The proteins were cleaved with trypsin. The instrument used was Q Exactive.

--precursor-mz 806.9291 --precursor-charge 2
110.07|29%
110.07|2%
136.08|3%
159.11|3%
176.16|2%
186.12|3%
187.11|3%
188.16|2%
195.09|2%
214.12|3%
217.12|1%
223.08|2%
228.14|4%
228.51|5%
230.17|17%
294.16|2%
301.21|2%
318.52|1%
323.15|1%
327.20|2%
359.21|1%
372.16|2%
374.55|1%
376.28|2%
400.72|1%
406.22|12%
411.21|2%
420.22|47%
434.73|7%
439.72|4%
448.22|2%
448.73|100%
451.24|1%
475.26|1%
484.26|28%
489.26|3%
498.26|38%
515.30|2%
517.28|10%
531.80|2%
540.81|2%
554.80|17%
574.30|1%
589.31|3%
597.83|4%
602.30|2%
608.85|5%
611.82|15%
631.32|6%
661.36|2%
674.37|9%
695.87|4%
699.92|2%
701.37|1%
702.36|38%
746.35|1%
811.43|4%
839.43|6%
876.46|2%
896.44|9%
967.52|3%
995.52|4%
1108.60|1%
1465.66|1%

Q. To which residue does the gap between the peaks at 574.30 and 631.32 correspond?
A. That is a gap of 57.02, so it matches glycine (G) (residue mass 57.02).

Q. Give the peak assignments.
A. immonium H = 110.07, int NV-CO = 186.12, y2-H2O = 187.11, int HG = 195.09, int NV = 214.12, int IN = 228.14, intact tag = 230.17, int HGV = 294.16, b1 = 301.21, int GGAH = 323.15, int VIN = 327.20, b7-H2O 2+ = 411.21, b7 2+ = 420.22, b8-H2O 2+ = 439.72, b8 2+ = 448.73, b9-H2O 2+ = 489.26, b9 2+ = 498.26, b3 = 517.28, b10 2+ = 554.80, b4 = 574.30, b11 2+ = 611.82, b5 = 631.32, b12 2+ = 661.36, a6 = 674.37, b13-H2O 2+ = 695.87, b6 = 702.36, a7 = 811.43, b7 = 839.43, b8 = 896.44, a9 = 967.52, b9 = 995.52, b10 = 1108.60

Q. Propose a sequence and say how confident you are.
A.
  [+229.1629]-ATDGGAHGVINVSVS - firm

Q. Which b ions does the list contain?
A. b1, b3, b4, b5, b6, b7, b8, b9, b10, b11 and b12.

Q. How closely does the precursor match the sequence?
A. The computed m/z is 806.9282; the error is therefore +1.1 ppm.

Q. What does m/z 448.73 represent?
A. Peak at m/z 448.73, assigned b8 2+: the first 8 residues (ATDGGAHG), charge 2+.